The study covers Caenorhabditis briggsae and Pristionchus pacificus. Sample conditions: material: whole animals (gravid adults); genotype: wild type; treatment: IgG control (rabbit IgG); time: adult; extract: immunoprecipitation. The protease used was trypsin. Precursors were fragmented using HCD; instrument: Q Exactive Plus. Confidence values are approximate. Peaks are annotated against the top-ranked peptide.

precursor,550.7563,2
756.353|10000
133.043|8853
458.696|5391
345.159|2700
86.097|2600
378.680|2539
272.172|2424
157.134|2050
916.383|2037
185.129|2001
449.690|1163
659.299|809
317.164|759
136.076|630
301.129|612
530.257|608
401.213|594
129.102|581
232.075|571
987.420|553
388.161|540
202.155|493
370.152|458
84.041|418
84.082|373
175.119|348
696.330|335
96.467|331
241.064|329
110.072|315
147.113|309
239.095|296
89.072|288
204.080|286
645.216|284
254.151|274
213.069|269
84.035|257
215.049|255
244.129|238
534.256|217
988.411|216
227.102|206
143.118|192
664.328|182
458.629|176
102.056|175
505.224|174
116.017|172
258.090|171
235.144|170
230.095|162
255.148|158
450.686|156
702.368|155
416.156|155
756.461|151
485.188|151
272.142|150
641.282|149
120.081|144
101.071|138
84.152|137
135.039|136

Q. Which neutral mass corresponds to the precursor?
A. In daltons, 1099.498, from (m/z − 1.00728) × 2.

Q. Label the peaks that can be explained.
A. y1 (175.119), y2 (272.172), y3 (401.213), y4 (530.257), y5 (659.299), y6 (756.353), y6 2+ (378.680), y7 (916.383), y7 2+ (458.696), y8 (987.420), b2 (185.129), b3 (345.159), y2-NH3 (255.148), y7-H2O 2+ (449.690), a2 (157.134), a3 (317.164), internal AC[+57.0215]-CO (204.080), internal PE (227.102), internal C[+57.0215]P-CO (230.095), internal AC[+57.0215] (232.075), internal C[+57.0215]P (258.090), internal PEEE (485.188), imm. L/I (86.097), imm. E (102.056), imm. C(cam) (133.043)

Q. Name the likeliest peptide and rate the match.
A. LAC[+57.0215]PEEEPR [99%]

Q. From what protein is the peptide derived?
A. Protein CBR-LET-805 (let-805, A8X9R7, Caenorhabditis briggsae), residues 1960 to 1968; the same sequence is also encoded elsewhere (other genes: 3).

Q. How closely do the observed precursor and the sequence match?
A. Since the calculated m/z is 550.7557, the error works out to +1.1 ppm.